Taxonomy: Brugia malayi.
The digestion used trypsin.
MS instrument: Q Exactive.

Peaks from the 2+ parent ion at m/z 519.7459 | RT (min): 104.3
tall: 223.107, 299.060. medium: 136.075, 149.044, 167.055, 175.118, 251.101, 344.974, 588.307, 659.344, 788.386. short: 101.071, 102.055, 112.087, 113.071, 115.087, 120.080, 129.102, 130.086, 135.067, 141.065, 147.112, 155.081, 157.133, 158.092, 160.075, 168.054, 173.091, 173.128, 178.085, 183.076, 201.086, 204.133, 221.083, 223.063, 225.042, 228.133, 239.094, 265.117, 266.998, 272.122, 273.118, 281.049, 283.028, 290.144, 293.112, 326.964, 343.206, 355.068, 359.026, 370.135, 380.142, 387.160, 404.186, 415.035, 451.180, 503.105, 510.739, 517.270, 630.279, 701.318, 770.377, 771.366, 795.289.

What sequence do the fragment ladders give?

The precursor ion at m/z 519.7459 carries charge 2+, so its neutral mass is 1037.477 Da.

Stepping through the y ions from the C-terminus, beginning from water plus a proton (19.018):
y1 175.118: +156.100 = R
y2 290.144: +115.026 = D
y3 404.186: +114.042 = N
y4 517.270: +113.084 = L/I
y5 588.307: +71.037 = A
y6 659.344: +71.037 = A
y7 788.386: +129.042 = E
The whole peptide (MH+) lies 250.10 above the last y ion, matching perhaps S + Y (order unknown)

Starting from a proton (1.007), the b series reads from the N-terminus:
b2 251.101: +250.094 = perhaps S + Y (order unknown)
b3 380.142: +129.041 = E
b4 451.180: +71.038 = A

What the steps support is [250.094 Da]EAALNDR; they leave the rest open. L stands for leucine or isoleucine, which have the same mass.

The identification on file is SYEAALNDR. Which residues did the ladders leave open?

- SY: calculated 250.095, observed 250.094
Whole peptide: calculated 1037.478 Da, measured 1037.477.

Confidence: confident
What each peak is:
mz,ion
175.118,y1 +R
290.144,y2 +D
404.186,y3 +N
517.270,y4 +L
588.307,y5 +A
659.344,y6 +A
788.386,y7 +E
251.101,b2 +SY
380.142,b3 +E
451.180,b4 +A
158.092,y1-NH3
273.118,y2-NH3
387.160,y3-NH3
770.377,y7-H2O
771.366,y7-NH3
223.107,a2
510.739,parent-H2O^2
173.091,internal EA-CO
183.076,internal EA-H2O
201.086,internal EA
228.133,internal LN
265.117,internal YE-CO
272.122,internal EAA
293.112,internal YE
102.055,imm(E)
112.087,imm(R-NH3)
136.075,imm(Y)